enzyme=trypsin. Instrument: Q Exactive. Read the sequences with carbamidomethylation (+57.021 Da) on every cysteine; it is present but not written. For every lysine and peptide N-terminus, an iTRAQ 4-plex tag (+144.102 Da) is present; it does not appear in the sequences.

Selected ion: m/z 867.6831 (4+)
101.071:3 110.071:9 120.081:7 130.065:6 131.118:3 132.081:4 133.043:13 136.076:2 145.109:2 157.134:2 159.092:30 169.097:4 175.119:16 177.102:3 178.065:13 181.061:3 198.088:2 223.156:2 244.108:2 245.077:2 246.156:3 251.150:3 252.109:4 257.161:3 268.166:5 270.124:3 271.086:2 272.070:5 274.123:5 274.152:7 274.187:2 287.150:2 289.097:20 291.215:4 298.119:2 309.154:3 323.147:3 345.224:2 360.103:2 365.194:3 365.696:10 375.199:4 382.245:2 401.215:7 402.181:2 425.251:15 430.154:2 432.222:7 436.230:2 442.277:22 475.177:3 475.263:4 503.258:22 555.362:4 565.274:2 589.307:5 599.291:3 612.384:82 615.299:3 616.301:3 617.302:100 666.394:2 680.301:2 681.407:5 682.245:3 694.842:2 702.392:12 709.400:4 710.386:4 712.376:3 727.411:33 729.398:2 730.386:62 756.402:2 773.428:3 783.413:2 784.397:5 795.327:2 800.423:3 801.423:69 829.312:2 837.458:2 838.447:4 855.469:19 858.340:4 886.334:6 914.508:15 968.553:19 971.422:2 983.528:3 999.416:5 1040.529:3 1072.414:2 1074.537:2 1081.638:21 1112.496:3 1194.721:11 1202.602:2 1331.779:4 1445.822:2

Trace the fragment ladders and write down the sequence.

A neutral mass of 3466.703 Da follows from the precursor at m/z 867.6831 with charge 4+.

Series: y; read from: C-terminus; start: water plus a proton (19.018):
y1 175.119: +156.101 = R
y2 274.187: +99.068 = V
y3 345.224: +71.037 = A
y4 442.277: +97.053 = P
y5 555.362: +113.085 = L/I
y6 612.384: +57.022 = G
y7 727.411: +115.027 = tentatively D
y8 855.469: +128.058 = Q
y9 968.553: +113.084 = L/I
y10 1081.638: +113.085 = L/I
y11 1194.721: +113.083 = L/I
y12 1331.779: +137.058 = H
y13 1445.822: +114.043 = N
From the last y ion to the intact peptide (MH+): 2021.89 = a stretch of undetermined residues

b ions, from the N-terminus, starting at a proton (1.007):
b1 274.152: +273.145 = E with the terminal +144.10
b2 375.199: +101.047 = T
b3 432.222: +57.023 = G
b4 503.258: +71.036 = A
b5 617.302: +114.044 = N
b6 730.386: +113.084 = L/I
b7 801.423: +71.037 = A
b8 914.508: +113.085 = L/I
b9 1074.537: +160.029 = C(+57.02)
b10 1202.602: +128.065 = Q

Joining the ladders at b 1202.602 and y 1445.822: 820.29 = a stretch of undetermined residues

Together the steps give ETGANLALCQ<gap 820.29>NHLLLQ<gap 115.027>GLPAVR, with each open stretch written as its mass. L = Leu or Ile.

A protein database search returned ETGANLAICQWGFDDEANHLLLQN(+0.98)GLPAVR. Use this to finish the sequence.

The gap of 820.29 is WGFDDEA, calculated 820.303.
The gap of 115.027 is N(+0.98), calculated 115.027.
Peptide mass: 3466.706 Da (calculated).

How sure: 99%
Marked peaks: b5 = 617.302; y6 = 612.384; b7 = 801.423; b6 = 730.386; y7 = 727.411; imm W = 159.092; y4 = 442.277; b4 = 503.258; y10 = 1081.638; int. CQ = 289.097; y8 = 855.469; y9 = 968.553; y1 = 175.119; b8 = 914.508; y4-NH3 = 425.251; imm C(cam) = 133.043; a6 = 702.392; y11 = 1194.721; imm H = 110.071; b3 = 432.222; imm F = 120.081; b1 = 274.152; a5 = 589.307; b7-NH3 = 784.397; int. IC = 274.123; int. GLP = 268.166; y7-NH3 = 710.386; y12 = 1331.779; int. PA = 169.097; y8-NH3 = 838.447; a4 = 475.263; int. NH = 252.109; y5 = 555.362; b2 = 375.199; int. HL = 251.150; int. NHL = 365.194; y19(2+) = 1040.529; a7 = 773.428; y2-NH3 = 257.161; a1 = 246.156; imm Q = 101.071; int. ANH = 323.147; b6-H2O = 712.376; int. CQW = 475.177; b5-H2O = 599.291; y2 = 274.187; int. HL-CO = 223.156; int. DDE = 360.103; int. WG = 244.108; tag ion = 145.109; b9 = 1074.537; int. DE = 245.077; b7-H2O = 783.413; int. ICQ = 402.181; int. DEAN = 430.154; b10 = 1202.602; y12(2+) = 666.394; y13 = 1445.822; y3 = 345.224; int. ANHL = 436.230